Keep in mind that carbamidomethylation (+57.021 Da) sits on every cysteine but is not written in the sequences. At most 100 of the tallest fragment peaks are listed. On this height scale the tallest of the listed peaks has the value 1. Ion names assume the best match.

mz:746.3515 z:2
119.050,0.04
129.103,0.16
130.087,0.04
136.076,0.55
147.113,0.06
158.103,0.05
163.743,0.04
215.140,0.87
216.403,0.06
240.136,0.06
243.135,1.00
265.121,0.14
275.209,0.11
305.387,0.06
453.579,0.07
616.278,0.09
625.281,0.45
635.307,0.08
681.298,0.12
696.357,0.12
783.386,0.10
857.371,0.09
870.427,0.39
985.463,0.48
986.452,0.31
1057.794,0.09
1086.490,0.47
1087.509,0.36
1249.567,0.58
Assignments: 147.11 = y1+, 275.21 = y2+, 696.36 = y5+, 783.39 = y6+, 870.43 = y7+, 985.46 = y8+, 1086.49 = y9+, 1249.57 = y10+, 625.28 = y10++, 243.14 = b2+, 129.10 = y1-H2O+, 130.09 = y1-NH3+, 616.28 = y10-H2O++, 681.30 = y11-NH3++, 215.14 = a2+, 265.12 = internal YT, 136.08 = immonium Y
Match: LEYTDSSYEEKK
Confidence in the match: very high, 99%
Modifications: none; Chemical formula: C65H98N14O26; Calculated mass: 1490.6777 Da; Precursor mass error: +7.2 ppm; Cleavages seen: 8 of 11

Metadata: The sample is from Homo sapiens. Fragmentation used: HCD.